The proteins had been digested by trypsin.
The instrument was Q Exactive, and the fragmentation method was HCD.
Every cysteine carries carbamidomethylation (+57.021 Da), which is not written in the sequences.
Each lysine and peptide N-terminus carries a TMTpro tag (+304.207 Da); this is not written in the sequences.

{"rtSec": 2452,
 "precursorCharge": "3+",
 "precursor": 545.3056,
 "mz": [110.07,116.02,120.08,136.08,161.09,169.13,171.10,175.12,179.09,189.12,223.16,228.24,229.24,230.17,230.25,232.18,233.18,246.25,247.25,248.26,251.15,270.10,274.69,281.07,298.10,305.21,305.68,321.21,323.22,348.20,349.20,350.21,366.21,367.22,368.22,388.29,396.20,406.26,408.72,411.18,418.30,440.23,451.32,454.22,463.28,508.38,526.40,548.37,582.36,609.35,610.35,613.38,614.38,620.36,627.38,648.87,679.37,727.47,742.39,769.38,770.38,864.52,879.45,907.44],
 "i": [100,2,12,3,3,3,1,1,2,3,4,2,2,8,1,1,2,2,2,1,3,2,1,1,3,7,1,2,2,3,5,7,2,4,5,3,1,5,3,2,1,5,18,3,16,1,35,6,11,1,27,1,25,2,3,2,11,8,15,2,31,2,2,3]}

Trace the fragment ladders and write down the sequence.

A neutral mass of 1632.895 Da follows from the precursor at m/z 545.3056 with charge 3+.

y ladder, read from the C-terminal end, beginning with water plus a proton (19.018):
y1 451.32: +432.30 = K(+304.21)
y2 614.38: +163.06 = Y
y3 727.47: +113.09 = L/I
y4 864.52: +137.05 = H
Spacing between the final y ion and MH+: 769.38 = a gap of unknown composition

b ions read from the N-terminal end; the starting point is a proton (1.007):
b1 406.26: +405.25 = T with the terminal +304.21
b2 463.28: +57.02 = G
b3 610.35: +147.07 = F
b4 770.38: +160.03 = C(+57.02)
b5 907.44: +137.06 = H
Delta (MH+ - H2O - last b): 708.45 = a gap of unknown composition

The sequence assigned to this spectrum is TGFCHLYK, and its computed mass is 1632.894 Da. The mass differences alone cannot distinguish L from I.

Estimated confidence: almost certain
Annotation:
- imm(H), 110.07
- b4, 770.38
- b3, 610.35
- y2, 614.38
- y1, 451.32
- b2, 463.28
- a4, 742.39
- imm(F), 120.08
- a3, 582.36
- y3, 727.47
- cleaved tag, 305.21
- b1, 406.26
- int. HL-CO, 223.16
- int. HL, 251.15
- b5++, 454.22
- int. CH, 298.10
- imm(Y), 136.08
- b5, 907.44
- int. CH-CO, 270.10
- a5, 879.45
- int. CHL, 411.18
- y4, 864.52